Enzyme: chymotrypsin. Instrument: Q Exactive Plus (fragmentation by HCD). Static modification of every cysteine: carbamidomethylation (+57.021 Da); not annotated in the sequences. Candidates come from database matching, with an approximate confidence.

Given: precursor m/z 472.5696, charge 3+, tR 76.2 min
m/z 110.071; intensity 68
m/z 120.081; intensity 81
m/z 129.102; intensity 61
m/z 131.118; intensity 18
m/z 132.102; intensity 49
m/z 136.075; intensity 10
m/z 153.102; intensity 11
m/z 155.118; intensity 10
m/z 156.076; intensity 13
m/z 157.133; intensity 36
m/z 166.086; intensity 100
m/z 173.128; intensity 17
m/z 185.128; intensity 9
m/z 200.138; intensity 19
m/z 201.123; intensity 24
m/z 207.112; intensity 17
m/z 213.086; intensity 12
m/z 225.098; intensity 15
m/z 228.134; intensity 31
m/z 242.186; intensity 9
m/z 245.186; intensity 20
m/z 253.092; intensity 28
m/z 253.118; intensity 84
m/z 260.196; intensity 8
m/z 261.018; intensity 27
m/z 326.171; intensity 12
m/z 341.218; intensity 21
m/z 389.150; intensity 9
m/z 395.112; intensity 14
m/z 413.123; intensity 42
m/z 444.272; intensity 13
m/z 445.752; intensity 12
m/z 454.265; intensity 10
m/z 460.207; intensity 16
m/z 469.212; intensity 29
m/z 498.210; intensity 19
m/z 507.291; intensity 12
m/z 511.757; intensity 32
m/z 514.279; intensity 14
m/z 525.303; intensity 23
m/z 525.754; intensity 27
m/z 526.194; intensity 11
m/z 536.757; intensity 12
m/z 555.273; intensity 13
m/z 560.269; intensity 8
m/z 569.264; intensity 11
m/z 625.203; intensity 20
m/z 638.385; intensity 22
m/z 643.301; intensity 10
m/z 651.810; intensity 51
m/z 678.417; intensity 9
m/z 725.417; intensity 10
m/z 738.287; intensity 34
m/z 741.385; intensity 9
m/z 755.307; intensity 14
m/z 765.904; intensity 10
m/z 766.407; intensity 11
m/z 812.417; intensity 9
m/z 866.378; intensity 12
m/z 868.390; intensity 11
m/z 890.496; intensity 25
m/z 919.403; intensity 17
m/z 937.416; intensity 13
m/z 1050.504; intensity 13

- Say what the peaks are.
  166.09: y1 +F, 253.12: y2 +S, 678.42: y6, 890.50: y8 +PD, 445.75: y8++, 514.28: y9++ +H, 651.81: y11++ +CD, 389.15: b3 +ICD, 738.29: b6 +HPD, 1050.50: b9 +IKA, 525.75: b9++, 643.30: y11-NH3++, 326.17: internal PDI, 413.12: internal CDH, 454.27: internal PDIK, 525.30: internal PDIKA, 638.39: internal PDIKAI, 110.07: H immonium, 120.08: F immonium

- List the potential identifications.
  {"ICDHPDIKAISF": "high, 99%"}

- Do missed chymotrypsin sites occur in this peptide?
  Zero missed sites.

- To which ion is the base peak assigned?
  That's y1 at m/z 166.086, in other words the last residue (F), charge 1+.

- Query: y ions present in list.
  y1, y2, y6, y8, y9 and y11.

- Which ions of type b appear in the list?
  b3, b6 and b9.